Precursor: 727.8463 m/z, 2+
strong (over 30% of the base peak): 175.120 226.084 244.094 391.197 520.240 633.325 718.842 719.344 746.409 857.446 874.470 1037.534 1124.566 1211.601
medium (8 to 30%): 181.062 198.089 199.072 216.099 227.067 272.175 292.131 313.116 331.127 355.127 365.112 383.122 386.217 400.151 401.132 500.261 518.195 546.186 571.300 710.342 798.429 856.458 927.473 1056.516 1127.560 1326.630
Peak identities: 175.120: y(1)+, 216.099: a(2)+, 226.084: b(2)-H2O+, 227.067: b(2)-NH3+, 244.094: b(2)+, 292.131: int. YQ, 313.116: b(3)-H2O+, 331.127: b(3)+, 391.197: y(3)+, 400.151: b(4)-H2O+, 401.132: b(4)-NH3+, 520.240: y(4)+, 633.325: y(5)+, 718.842: precursor-H2O++, 719.344: precursor-H2O++ M+1, 746.409: y(6)+, 856.458: y(7)-H2O+, 857.446: y(7)-NH3+, 874.470: y(7)+, 1037.534: y(8)+, 1124.566: y(9)+, 1211.601: y(10)+, 1326.630: y(11)+
Proposed sequence: QDSSYQLLESER (prob. 99%)
Mods: none
Calculated monoisotopic mass: 1453.6685 Da
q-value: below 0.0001
Order not fixed by the main ion series: S10-E11

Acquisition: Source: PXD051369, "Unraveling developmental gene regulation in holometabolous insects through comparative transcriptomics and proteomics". Sample from Bombyx mori. Recorded for this sample: material: whole animal; time: egg, freshly laid (white); stage: egg. Digestion of the proteins employed trypsin. Fragmentation: HCD; instrument: Orbitrap Exploris 480.